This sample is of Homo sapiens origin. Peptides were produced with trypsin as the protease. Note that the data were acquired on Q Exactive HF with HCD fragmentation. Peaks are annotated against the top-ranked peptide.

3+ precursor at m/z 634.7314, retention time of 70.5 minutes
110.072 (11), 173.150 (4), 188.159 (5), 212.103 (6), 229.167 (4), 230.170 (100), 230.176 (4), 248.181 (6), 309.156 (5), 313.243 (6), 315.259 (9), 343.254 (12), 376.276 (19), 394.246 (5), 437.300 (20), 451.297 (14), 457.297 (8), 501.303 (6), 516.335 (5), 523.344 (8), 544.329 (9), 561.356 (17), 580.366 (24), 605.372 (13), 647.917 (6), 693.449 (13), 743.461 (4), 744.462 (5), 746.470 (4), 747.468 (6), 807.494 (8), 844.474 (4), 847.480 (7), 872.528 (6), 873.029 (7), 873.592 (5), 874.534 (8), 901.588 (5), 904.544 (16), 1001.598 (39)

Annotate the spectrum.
{"376.28": "y1", "523.34": "y2", "580.37": "y3", "693.45": "y4", "807.49": "y5", "904.54": "y6", "1001.60": "y7", "501.30": "y7^2", "343.25": "b1", "457.30": "b2", "544.33": "b3", "901.59": "b4", "451.30": "b4^2", "605.37": "b7^2", "315.26": "a1", "516.34": "a3", "873.59": "a4", "212.10": "int PN", "309.16": "int PPN", "230.17": "intact tag"}

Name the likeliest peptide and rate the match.
* (+229.16)-LNSK(+229.16)PPNIGFK(+229.16) [confident]

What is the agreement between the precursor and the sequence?
Taking 634.7308 as the calculated m/z, the error equals +0.9 ppm.